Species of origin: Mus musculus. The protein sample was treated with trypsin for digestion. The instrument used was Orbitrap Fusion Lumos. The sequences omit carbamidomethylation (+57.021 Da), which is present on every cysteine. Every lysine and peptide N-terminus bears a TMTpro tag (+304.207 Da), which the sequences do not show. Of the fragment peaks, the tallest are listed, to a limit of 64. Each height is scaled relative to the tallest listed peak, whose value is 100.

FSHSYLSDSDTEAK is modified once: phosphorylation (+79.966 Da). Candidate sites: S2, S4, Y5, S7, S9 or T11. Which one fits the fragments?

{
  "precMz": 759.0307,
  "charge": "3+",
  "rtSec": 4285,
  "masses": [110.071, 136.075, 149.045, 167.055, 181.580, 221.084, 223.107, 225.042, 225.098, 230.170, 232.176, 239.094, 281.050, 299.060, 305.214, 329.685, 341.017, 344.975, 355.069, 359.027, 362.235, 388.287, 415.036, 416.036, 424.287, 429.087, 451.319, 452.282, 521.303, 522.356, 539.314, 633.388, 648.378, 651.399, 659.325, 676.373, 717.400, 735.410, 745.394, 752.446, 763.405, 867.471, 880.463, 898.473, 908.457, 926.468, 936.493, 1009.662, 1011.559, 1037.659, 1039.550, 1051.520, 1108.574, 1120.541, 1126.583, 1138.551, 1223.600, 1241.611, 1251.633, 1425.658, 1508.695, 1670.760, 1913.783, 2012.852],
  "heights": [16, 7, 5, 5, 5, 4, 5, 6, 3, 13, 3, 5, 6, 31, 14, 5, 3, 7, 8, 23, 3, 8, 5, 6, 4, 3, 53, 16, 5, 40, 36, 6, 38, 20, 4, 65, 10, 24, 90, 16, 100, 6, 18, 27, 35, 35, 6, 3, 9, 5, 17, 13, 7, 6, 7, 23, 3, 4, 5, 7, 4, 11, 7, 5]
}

The modification is assigned to S9: FSHSYLSDS(ph)DTEAK. The modification must be on S9, not on S7, to fit b7 at 1126.583 and b8 at 1241.611. The signal assigned to y4 at 752.446 and y5 at 867.471 is compatible with S9 and not with T11. Fits S9, not Y5: b5 at 926.468, b6 at 1039.550 and b7 at 1126.583.

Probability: 99%
Peak labels: y1 = 451.319 | y2 = 522.356 | y3 = 651.399 | y4 = 752.446 | y5 = 867.471 | b1 = 452.282 | b2 = 539.314 | b3 = 676.373 | b4 = 763.405 | b5 = 926.468 | b6 = 1039.550 | b7 = 1126.583 | b8 = 1241.611 | y3-H2O = 633.388 | y6-H3PO4 = 936.493 | y7-H3PO4 = 1051.520 | y8-H3PO4 = 1138.551 | y9-H3PO4 = 1251.633 | b2-H2O = 521.303 | b3-H2O²⁺ = 329.685 | b4-H2O = 745.394 | b5-H2O = 908.457 | b7-H2O = 1108.574 | b8-H2O = 1223.600 | b10-H3PO4 = 1425.658 | a1 = 424.287 | a3 = 648.378 | a4 = 735.410 | a5 = 898.473 | a6 = 1011.559 | SH internal = 225.098 | imm H = 110.071 | imm Y = 136.075 | whole tag = 305.214